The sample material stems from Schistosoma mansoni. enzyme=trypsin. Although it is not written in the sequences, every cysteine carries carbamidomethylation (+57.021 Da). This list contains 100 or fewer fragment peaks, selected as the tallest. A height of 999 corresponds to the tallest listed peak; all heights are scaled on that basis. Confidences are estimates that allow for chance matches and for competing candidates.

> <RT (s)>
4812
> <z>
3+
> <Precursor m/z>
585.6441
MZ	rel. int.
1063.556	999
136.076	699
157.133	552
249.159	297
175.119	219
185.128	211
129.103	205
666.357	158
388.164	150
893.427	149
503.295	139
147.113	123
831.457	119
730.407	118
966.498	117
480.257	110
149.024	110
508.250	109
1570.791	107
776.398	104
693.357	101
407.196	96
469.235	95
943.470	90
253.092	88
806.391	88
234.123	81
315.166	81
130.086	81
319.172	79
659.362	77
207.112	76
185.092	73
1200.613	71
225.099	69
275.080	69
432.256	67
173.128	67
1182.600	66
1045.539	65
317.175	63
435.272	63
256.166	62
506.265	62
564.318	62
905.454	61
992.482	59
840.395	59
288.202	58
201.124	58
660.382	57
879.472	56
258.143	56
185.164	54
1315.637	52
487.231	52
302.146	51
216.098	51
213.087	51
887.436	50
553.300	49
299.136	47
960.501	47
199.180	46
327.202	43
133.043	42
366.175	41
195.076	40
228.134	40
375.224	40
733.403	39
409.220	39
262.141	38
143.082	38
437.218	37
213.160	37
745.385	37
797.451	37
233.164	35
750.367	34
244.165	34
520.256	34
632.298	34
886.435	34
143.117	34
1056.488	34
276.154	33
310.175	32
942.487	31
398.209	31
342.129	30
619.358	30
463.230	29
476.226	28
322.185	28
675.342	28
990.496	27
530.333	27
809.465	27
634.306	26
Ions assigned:
136.076,immonium Y
143.082,AA internal
157.133,a(2)
175.119,y(1)
185.092,PS internal
185.128,b(2)
225.099,DH-CO internal
253.092,DH internal
256.166,b(3)
258.143,IGS internal
299.136,PSN internal
302.146,y(3)-NH3
319.172,y(3)
327.202,b(4)
366.175,IDH internal
432.256,y(4)
463.230,IDHP internal
503.295,y(5)
666.357,y(6)
879.472,y(8)
966.498,y(9)
990.496,b(10)
1045.539,y(10)-H2O
1063.556,y(10)
1182.600,y(11)-H2O
1200.613,y(11)
1315.637,y(12)
1570.791,y(15)
Possible sequences:
1. AIAAIDHPSNVYAIGSR (0.99)
Molecular formula: C77H123N23O24; Calculated mass: 1753.9111 Da; Mass error: -0.4 ppm; Intensity explained: 48%; Bond coverage: 14 of 16; Protein: Small ribosomal subunit protein uS2 (A0A3Q0KTS6); Residues: 64-80; Species: Schistosoma mansoni